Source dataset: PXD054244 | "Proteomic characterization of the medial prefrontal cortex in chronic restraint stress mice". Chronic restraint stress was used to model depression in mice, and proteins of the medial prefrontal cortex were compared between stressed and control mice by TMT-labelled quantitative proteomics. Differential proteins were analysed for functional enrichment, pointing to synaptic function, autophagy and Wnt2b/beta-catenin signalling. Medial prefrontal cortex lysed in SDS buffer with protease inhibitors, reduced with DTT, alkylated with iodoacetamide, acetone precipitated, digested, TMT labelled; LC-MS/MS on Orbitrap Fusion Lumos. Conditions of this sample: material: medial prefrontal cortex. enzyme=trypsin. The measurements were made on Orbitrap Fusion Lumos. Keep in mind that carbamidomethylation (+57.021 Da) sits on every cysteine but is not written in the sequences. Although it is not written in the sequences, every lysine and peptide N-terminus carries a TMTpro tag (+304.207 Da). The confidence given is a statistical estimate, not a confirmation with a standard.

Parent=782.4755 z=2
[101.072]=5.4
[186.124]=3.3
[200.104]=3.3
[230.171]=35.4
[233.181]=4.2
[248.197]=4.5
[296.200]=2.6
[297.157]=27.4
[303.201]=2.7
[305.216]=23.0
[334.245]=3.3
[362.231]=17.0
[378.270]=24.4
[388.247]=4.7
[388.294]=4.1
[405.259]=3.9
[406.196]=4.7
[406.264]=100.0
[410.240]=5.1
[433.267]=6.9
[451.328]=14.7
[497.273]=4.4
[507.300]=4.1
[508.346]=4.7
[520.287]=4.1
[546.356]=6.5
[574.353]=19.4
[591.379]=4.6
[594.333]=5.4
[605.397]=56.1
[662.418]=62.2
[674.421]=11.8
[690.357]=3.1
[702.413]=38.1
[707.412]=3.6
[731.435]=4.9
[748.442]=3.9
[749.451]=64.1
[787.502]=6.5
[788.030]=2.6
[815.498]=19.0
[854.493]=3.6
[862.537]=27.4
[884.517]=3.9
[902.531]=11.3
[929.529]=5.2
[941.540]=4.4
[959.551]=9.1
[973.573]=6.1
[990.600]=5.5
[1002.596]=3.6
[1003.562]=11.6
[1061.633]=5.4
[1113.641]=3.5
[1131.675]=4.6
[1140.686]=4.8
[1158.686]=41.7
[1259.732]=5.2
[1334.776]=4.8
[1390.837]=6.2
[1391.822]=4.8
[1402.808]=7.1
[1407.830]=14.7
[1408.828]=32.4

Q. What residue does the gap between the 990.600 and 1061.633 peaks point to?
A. The peaks are 71.033 apart, matching alanine (A) with residue mass 71.037.

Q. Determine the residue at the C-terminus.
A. K = lysine.

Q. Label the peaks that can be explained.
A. 406.264 [b1] | 749.451 [y5] | 662.418 [y4] | 605.397 [y3] | 1158.686 [y9] | 702.413 [b4] | 862.537 [y6] | 297.157 [internal PAQ] | 378.270 [a1] | 305.216 [tag ion] | 574.353 [b3] | 815.498 [b5] | 674.421 [a4] | 902.531 [b6] | 959.551 [b7] | 546.356 [a3] | 787.502 [a5] | 973.573 [y7-NH3] | 990.600 [y7] | 101.072 [imm(Q)] | 1061.633 [y8] | 410.240 [internal PAQL] | 731.435 [y5-H2O] | 1140.686 [y9-H2O] | 508.346 [y2] | 941.540 [b7-H2O] | 497.273 [internal PAQLS] | 884.517 [b6-H2O] | 200.104 [internal AQ]

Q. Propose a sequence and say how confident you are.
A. TPAQLSGPGK - very high, 99%

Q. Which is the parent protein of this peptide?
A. Protein piccolo (Pclo, Q9QYX7), residues 374 to 383.

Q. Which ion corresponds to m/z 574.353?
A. The peak at m/z 574.353 is assigned to b3, which represents the first 3 residues (TPA), charge 1+.

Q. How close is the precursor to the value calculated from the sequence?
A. Error +5.6 ppm vs. calculated m/z 782.4711.